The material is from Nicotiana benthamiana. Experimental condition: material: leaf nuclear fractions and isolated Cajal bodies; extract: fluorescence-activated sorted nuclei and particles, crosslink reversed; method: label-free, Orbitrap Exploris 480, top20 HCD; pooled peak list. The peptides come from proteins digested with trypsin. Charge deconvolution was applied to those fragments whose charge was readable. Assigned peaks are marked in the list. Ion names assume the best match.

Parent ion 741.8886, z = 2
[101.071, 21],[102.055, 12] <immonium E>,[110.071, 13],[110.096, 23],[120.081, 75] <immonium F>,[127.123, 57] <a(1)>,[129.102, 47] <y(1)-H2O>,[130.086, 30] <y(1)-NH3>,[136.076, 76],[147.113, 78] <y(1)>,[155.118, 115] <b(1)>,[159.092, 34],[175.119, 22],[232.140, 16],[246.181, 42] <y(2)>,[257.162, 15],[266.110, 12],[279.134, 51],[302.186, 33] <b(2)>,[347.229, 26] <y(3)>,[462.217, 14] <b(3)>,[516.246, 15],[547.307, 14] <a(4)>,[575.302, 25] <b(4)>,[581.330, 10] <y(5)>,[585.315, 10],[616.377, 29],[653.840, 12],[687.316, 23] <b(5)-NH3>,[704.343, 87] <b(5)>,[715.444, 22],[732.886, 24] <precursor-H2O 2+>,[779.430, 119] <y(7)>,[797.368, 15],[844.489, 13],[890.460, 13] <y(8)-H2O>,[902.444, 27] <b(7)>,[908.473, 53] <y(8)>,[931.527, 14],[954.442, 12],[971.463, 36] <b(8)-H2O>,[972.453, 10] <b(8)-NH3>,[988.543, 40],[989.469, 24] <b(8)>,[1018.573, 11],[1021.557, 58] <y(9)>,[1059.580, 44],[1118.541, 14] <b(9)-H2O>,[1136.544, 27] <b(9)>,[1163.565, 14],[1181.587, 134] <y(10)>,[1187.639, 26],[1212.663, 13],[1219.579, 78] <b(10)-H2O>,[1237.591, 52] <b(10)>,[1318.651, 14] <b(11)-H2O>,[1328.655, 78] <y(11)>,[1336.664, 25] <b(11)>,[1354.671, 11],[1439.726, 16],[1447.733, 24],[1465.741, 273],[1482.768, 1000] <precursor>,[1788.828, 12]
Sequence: [Delta:H(2)C(2)]-KFC[Carbamidomethyl]LEPTSFTVK
Probability: 90%
Alternatives: nothing close
Modified residues: an acetaldehyde adduct on the N-terminus and carbamidomethylation on C3 | Theoretical neutral mass: 1481.7588 Da | Backbone bonds with an ion: 10 of 11 | Order not shown by the fragments: P6-T7